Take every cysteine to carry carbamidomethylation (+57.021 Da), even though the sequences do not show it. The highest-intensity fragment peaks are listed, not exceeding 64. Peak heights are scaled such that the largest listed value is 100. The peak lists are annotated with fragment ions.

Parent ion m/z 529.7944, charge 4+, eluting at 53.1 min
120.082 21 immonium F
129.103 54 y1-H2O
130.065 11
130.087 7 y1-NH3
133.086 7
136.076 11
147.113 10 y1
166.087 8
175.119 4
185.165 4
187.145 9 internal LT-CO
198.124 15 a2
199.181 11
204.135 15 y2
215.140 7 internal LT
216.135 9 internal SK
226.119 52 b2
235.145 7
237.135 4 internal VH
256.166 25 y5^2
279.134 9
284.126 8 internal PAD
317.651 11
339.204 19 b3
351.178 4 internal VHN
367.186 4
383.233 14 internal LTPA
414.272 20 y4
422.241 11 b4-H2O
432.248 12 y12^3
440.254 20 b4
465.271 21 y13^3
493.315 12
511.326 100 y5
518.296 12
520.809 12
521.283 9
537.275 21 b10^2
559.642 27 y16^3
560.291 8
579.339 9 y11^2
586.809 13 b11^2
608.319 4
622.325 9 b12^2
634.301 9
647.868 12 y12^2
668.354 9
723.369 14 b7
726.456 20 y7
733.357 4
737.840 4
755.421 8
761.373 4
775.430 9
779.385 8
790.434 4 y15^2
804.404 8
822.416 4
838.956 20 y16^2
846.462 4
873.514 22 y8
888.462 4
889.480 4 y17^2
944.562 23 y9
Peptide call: PQLTPADVHNVAFSKPPIGK
Probability: 99%
Lower-ranked matches: n/a
Formula: C97H154N26O27
Theoretical neutral mass: 2115.1477 Da
Precursor mass error: +0.4 ppm
Backbone bonds with an ion: 15 of 19
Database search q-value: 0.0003
Measured neutral mass: 2115.148 Da
Order not shown by the fragments: P1-Q2, A6-D7, S14-K15, P17-I18

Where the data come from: enzyme=trypsin. Peptides were fragmented with HCD and the spectra were recorded on Q Exactive.